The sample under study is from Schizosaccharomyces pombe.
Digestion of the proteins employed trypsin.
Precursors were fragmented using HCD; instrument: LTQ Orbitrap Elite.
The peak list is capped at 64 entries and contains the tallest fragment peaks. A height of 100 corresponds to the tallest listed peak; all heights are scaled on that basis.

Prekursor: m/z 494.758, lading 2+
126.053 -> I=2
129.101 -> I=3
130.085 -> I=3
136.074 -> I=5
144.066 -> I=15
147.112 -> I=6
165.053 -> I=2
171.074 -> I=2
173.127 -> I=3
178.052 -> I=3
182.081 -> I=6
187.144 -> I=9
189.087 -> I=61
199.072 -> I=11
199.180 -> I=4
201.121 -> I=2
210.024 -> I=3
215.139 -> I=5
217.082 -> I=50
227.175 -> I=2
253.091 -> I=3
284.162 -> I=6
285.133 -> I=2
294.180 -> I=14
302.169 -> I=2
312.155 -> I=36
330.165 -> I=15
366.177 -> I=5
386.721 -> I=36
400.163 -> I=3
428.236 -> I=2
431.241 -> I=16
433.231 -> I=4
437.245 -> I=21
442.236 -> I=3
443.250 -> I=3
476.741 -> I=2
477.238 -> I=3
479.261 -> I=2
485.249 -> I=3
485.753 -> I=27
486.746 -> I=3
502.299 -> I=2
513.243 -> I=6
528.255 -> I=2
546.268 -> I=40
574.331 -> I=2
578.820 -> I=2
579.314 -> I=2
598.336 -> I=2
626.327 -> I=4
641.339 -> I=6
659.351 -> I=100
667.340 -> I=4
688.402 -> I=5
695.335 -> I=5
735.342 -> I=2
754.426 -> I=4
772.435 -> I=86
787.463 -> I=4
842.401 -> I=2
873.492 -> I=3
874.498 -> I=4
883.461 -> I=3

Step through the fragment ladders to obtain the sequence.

Precursor m/z = 494.758, charge = 2+, neutral mass = 987.501 Da.

y series from the C-terminal end, starting value H2O + H+ (19.018):
y1 147.112: +128.094 = K
y2 294.180: +147.068 = F
y3 431.241: +137.061 = H
y4 546.268: +115.027 = D
y5 659.351: +113.083 = L/I
y6 772.435: +113.084 = L/I
The last y ion falls 216.07 short of MH+, which corresponds to a gap (could be D + T, or E + S, in either order)

From a start of one proton (1.007), the b ions read from the N-terminal end:
b2 217.082: +216.075 = a gap (could be D + T, or E + S, in either order)
b3 330.165: +113.083 = L/I
b4 443.250: +113.085 = L/I
b6 695.335: +252.085 = a gap (could be D + H, in either order)
b7 842.401: +147.066 = F
Interval from the last b ion to the full peptide (MH+ less H2O): 128.10 = K

Result: <216.075>LLDHFK, incomplete where a mass is shown. L is written for L/I.

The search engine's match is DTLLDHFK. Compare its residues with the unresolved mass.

The gap of 216.075 is DT, calculated 216.075.
The peptide's calculated mass is 987.503 Da.

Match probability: 0.99
Peak assignments: 147.112 y1, 294.180 y2, 431.241 y3, 546.268 y4, 659.351 y5, 772.435 y6, 386.721 y6(2+), 437.245 y7(2+), 217.082 b2, 330.165 b3, 443.250 b4, 695.335 b6, 842.401 b7, 129.101 y1-H2O, 130.085 y1-NH3, 528.255 y4-H2O, 641.339 y5-H2O, 754.426 y6-H2O, 428.236 y7-H2O(2+), 199.072 b2-H2O, 312.155 b3-H2O, 189.087 a2, 302.169 a3, 667.340 a6, 485.753 prec-H2O(2+), 187.144 int(TL-CO), 199.180 int(LL-CO), 215.139 int(TL), 227.175 int(LL), 253.091 int(DH), 285.133 int(HF), 366.177 int(LDH), 400.163 int(DHF), 479.261 int(LLDH), 513.243 int(LDHF)